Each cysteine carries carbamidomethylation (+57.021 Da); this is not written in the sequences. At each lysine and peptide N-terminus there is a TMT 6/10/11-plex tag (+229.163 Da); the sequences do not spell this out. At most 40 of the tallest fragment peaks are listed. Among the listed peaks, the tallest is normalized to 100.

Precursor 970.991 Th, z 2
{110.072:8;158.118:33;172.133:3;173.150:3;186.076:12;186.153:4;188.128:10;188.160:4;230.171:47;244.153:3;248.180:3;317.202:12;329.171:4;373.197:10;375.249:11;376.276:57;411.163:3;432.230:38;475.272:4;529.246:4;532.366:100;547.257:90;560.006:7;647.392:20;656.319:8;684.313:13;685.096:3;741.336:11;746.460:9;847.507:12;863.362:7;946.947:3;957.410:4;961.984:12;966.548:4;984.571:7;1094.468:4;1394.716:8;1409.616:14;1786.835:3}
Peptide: SDDHGSEHTVDGVK (prob. 0.99)
Mods: only the fixed ones
Chemical formula: C75[13C]8H131N21[15N]2O30
Monoisotopic mass: 1939.9641 Da
Matched intensity: 79%
Bond coverage: 11 of 13
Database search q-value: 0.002
Taxon: Mus musculus
Specificity: one end was not made by the enzyme
Ion assignments: y1 376.276, y3 532.366, y4 647.392, y5 746.460, y6 847.507, y7 984.571, y11 1394.716, b1 317.202, b2 432.230, b3 547.257, b4 684.313, b5 741.336, b7 957.410, b8 1094.468, b11 1409.616, y7-H2O 966.548, b3-H2O 529.246, a4 656.319, p-H2O^2+ 961.984, internal HGSE 411.163, imm(H) 110.072, tag ion 230.171

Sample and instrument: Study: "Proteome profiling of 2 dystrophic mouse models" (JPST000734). Taxon: Mus musculus. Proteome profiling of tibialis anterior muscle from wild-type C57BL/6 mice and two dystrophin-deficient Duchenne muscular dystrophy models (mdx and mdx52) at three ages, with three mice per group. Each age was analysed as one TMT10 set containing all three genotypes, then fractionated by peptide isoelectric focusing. Proteolysis: trypsin. Fragmentation was carried out by HCD, with Q Exactive as the instrument.